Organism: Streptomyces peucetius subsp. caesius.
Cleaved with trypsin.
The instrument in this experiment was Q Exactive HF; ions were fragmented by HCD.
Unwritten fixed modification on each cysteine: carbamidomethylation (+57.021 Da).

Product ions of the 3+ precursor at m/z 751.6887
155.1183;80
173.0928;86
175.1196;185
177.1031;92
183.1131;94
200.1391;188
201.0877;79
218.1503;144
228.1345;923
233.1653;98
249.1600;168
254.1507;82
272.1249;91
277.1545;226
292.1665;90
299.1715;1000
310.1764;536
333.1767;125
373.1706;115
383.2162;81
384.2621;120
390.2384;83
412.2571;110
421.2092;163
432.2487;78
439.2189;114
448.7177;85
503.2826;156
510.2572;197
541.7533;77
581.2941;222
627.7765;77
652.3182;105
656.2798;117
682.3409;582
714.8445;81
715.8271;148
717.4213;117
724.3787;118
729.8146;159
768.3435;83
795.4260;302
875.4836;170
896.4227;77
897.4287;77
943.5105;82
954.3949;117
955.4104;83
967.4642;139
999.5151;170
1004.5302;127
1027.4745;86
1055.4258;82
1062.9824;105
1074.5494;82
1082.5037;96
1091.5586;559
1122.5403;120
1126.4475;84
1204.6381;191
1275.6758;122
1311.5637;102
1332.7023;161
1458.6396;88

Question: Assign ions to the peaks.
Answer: 310.1764: y2; 439.2189: y3; 510.2572: y4; 581.2941: y5; 682.3409: y6; 795.4260: y7; 999.5151: y9; 1062.9824: y19^2+; 200.1391: b2; 896.4227: b7; 448.7177: b7^2+; 967.4642: b8; 541.7533: b9^2+; 627.7765: b11^2+; 1311.5637: b12; 656.2798: b12^2+; 1458.6396: b13; 729.8146: b13^2+; 292.1665: y2-H2O; 421.2092: y3-H2O; 183.1131: b2-NH3; 272.1249: internal AAE; 373.1706: internal TAAE; 897.4287: b7 13C

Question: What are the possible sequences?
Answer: KAFDRYDADGDGFITAAEYK, probability 0.99

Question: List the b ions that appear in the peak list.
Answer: b2, b7, b8, b9, b11, b12 and b13.

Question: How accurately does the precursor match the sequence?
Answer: Expected m/z 751.6868; deviation +2.5 ppm.

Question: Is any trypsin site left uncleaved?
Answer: The missed-cleavage count is 2, with no cut after K1 and R5.

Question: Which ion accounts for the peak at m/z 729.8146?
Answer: That's b13^2+ at m/z 729.8146, in other words the first 13 residues (KAFDRYDADGDGF), charge 2+.